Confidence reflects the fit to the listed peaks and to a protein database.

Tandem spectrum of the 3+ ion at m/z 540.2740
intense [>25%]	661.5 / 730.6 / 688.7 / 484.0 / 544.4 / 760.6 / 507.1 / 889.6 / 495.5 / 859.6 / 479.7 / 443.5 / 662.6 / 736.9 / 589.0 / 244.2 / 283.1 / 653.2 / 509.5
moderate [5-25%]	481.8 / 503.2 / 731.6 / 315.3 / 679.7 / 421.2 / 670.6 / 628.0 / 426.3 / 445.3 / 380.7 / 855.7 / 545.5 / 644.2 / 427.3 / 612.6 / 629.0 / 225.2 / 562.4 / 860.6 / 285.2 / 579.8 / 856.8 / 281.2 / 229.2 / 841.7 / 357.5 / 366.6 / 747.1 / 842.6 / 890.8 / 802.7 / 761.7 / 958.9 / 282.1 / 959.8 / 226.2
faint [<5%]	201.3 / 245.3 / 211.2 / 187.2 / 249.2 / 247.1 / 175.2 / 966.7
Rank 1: [Carbamidomethyl]-KDSSSVVEWTQAPK (50%) / KD[Carbamidomethyl]SSSVVEWTQAPK (15%) / K[Carbamidomethyl]DSSSVVEWTQAPK (10%)
These differ only in where the modification sits.
Observed mass: 1617.800 Da
Explained peaks (best match):
* 244.2 = y2
* 315.3 = y3
* 380.7 = b7++
* 426.3 = y4-NH3
* 443.5 = y4
* 445.3 = b8++
* 479.7 = y8++
* 544.4 = y5
* 545.5 = y5 13C
* 562.4 = b5
* 589.0 = b10++
* 653.2 = b11++
* 661.5 = b6
* 662.6 = b6 13C
* 679.7 = b12-H2O++
* 688.7 = b12++
* 730.6 = y6
* 731.6 = y6 13C
* 760.6 = b7
* 761.7 = b7 13C
* 859.6 = y7
* 860.6 = y7 13C
* 889.6 = b8
* 890.8 = b8 13C

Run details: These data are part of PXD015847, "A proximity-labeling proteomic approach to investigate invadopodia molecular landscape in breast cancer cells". Species: Homo sapiens. Conditions of this sample: strain: MDA-MB-231; material: cells; extract: avidin pulldown of biotinylated proteins. Protein digestion was performed with trypsin. Instrument for these spectra: LTQ Orbitrap Velos. Low-resolution MS/MS; allow 0.5 m/z on fragment masses.